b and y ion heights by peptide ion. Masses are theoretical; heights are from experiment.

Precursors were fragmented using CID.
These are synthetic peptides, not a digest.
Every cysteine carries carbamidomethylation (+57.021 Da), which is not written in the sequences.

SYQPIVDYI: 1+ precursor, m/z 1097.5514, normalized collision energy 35
379.161   34 "b3" | 410.192   3 "y3" | 476.214   18 "b4" | 509.261   23 "y4"
589.298   133 "b5" | 622.345   3 "y5" | 688.366   336 "b6" | 719.397   955 "y6"
803.393   200 "b7" | 847.456   156 "y7" | 966.457   1000 "b8"

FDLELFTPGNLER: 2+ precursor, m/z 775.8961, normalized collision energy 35
263.103   10 "b2" | 304.162   13 "y2" | 343.185   1 "y6++" | 376.187   38 "b3"
417.246   18 "y3" | 467.243   2 "y8++" | 505.229   93 "b4" | 531.289   13 "y4"
588.306   38 "y10++" | 588.310   38 "y5" | 618.313   208 "b5" | 644.848   51 "y11++"
685.363   1000 "y6" | 702.362   22 "y12++" | 765.382   379 "b6" | 786.410   643 "y7"
866.429   495 "b7" | 933.479   346 "y8" | 963.482   6 "b8" | 1020.504   7 "b9"
1046.563   141 "y9" | 1134.547   6 "b10" | 1175.605   28 "y10" | 1247.631   16 "b11"
1288.690   4 "y11" | 1376.673   14 "b12"

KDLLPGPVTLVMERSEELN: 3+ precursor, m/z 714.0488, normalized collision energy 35
244.129   15 "b2" | 246.145   14 "y2" | 357.213   15 "b3" | 361.216   8 "b7++"
374.185   5 "y6++" | 375.187   11 "y3" | 438.707   3 "y7++" | 461.274   7 "b9++"
470.297   61 "b4" | 504.227   17 "y8++" | 504.230   17 "y4" | 567.350   75 "b5"
591.262   23 "y5" | 610.303   14 "y10++" | 624.372   40 "b6" | 632.870   335 "b12++"
697.392   110 "b13++" | 710.361   2 "y12++" | 747.363   16 "y6" | 775.442   73 "b14++"
787.398   17 "y14++" | 818.958   122 "b15++" | 835.925   92 "y15++" | 876.406   27 "y7"
883.479   415 "b16++" | 921.540   36 "b9" | 948.001   1000 "b17++" | 949.009   248 "y17++"
1004.543   600 "b18++" | 1006.522   53 "y18++" | 1007.446   16 "y8" | 1034.625   17 "b10"
1106.515   9 "y9" | 1133.693   10 "b11" | 1219.599   1 "y10" | 1264.733   1 "b12"
1393.776   5 "b13"

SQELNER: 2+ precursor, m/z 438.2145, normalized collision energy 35
175.119   57 "y1" | 216.098   382 "b2" | 266.148   5 "y4++" | 304.162   43 "y2"
345.140   177 "b3" | 394.698   49 "y6++" | 418.204   176 "y3" | 458.225   57 "b4"
531.289   281 "y4" | 572.267   20 "b5" | 660.331   1000 "y5" | 701.310   23 "b6"
788.390   1 "y6"

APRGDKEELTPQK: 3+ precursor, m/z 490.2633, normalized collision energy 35
138.089   1 "y2++" | 147.113   86 "y1" | 163.103   1 "b3++" | 169.097   10 "b2"
186.616   2 "y3++" | 191.614   1 "b4++" | 237.140   8 "y4++" | 275.171   43 "y2"
293.682   27 "y5++" | 313.174   223 "b6++" | 325.198   58 "b3" | 358.203   6 "y6++"
372.224   910 "y3" | 377.696   1000 "b7++" | 382.220   21 "b4" | 422.724   31 "y7++"
442.217   596 "b8++" | 473.272   567 "y4" | 497.247   512 "b5" | 498.759   484 "b9++"
544.285   12 "y9++" | 549.283   485 "b10++" | 572.796   40 "y10++" | 586.356   542 "y5"
597.809   201 "b11++" | 625.342   758 "b6" | 650.846   27 "y11++" | 661.839   669 "b12++"
699.373   71 "y12++" | 715.398   640 "y6" | 754.384   96 "b7" | 844.441   158 "y7"
883.427   45 "b8" | 972.536   2 "y8" | 996.511   50 "b9" | 1097.559   89 "b10"
1144.584   1 "y10" | 1194.611   1 "b11"

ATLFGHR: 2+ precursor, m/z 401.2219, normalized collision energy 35
173.092   148 "b2" | 175.119   71 "y1" | 258.638   36 "y4++" | 286.176   48 "b3"
312.178   67 "y2" | 315.180   874 "y5++" | 365.703   280 "y6++" | 369.199   636 "y3"
433.245   41 "b4" | 490.266   10 "b5" | 516.268   1000 "y4" | 627.325   49 "b6"
629.352   467 "y5" | 730.399   10 "y6"

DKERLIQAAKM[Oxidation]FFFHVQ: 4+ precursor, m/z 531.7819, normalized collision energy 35
177.096   1 "b4+++" | 187.090   2 "b3++" | 192.106   1 "y3++" | 214.790   3 "b5+++"
244.129   18 "b2" | 246.145   85 "y2" | 265.140   6 "b4++" | 265.640   6 "y4++"
295.171   16 "b7+++" | 321.682   16 "b5++" | 339.174   11 "y5++" | 342.529   31 "b9+++"
367.185   6 "y8+++" | 373.172   16 "b3" | 378.224   62 "b6++" | 383.204   25 "y3"
385.228   23 "b10+++" | 390.864   8 "y9+++" | 412.708   23 "y6++" | 414.543   12 "y10+++"
434.240   34 "b11+++" | 442.253   63 "b7++" | 457.229   14 "y11+++" | 477.772   64 "b8++"
483.262   130 "b12+++" | 486.226   77 "y7++" | 513.291   137 "b9++" | 532.285   1 "b13+++"
550.273   13 "y8++" | 577.338   96 "b10++" | 581.308   12 "b14+++" | 584.652   122 "y14+++"
585.792   52 "y9++" | 621.310   158 "y10++" | 626.994   1000 "b15+++" | 642.357   34 "b5"
650.856   117 "b11++" | 670.365   24 "y16+++" | 677.341   164 "y5" | 685.340   140 "y11++"
724.390   75 "b12++" | 741.882   23 "y12++" | 755.441   41 "b6" | 797.924   13 "b13++"
798.424   21 "y13++" | 824.409   97 "y6" | 871.458   124 "b14++" | 876.474   2 "y14++"
883.500   17 "b7" | 939.988   44 "b15++" | 940.996   16 "y15++" | 954.537   17 "b8"
971.444   17 "y7" | 1005.043   1 "y16++" | 1025.574   43 "b9" | 1099.539   2 "y8"
1153.669   2 "b10" | 1170.576   1 "y9" | 1241.614   1 "y10" | 1369.672   1 "y11"